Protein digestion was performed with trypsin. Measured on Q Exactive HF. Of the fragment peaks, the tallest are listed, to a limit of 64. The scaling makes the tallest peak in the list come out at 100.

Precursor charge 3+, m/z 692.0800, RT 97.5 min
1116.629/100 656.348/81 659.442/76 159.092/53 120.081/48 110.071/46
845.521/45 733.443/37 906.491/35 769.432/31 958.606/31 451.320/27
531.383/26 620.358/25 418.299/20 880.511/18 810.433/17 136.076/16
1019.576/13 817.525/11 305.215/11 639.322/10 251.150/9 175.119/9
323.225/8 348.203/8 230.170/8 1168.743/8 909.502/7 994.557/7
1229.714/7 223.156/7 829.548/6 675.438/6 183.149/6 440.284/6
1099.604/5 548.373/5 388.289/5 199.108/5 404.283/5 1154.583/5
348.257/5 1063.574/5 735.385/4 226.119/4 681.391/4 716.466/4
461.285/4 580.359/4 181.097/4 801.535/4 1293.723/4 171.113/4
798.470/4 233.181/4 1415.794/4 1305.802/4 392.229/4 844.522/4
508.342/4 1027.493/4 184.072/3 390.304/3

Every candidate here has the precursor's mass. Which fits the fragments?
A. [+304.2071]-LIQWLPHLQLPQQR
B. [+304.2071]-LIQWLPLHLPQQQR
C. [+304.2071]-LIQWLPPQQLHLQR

Final answer: B, [+304.2071]-LIQWLPLHLPQQQR.

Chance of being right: 0.99
Fragment annotation: y1 = 175.119, y5 = 656.348, y6 = 769.432, y7 = 906.491, y8 = 1019.576, y9 = 1116.629, y10 = 1229.714, y11 = 1415.794, b1 = 418.299, b2 = 531.383, b3 = 659.442, b4 = 845.521, b5 = 958.606, b7 = 1168.743, b8 = 1305.802, y5-NH3 = 639.322, y9-NH3 = 1099.604, a1 = 390.304, a4 = 817.525, LH-CO internal = 223.156, PQ internal = 226.119, LH internal = 251.150, PLH internal = 348.203, LPLH internal = 461.285, immonium H = 110.071, immonium W = 159.092, whole tag = 305.215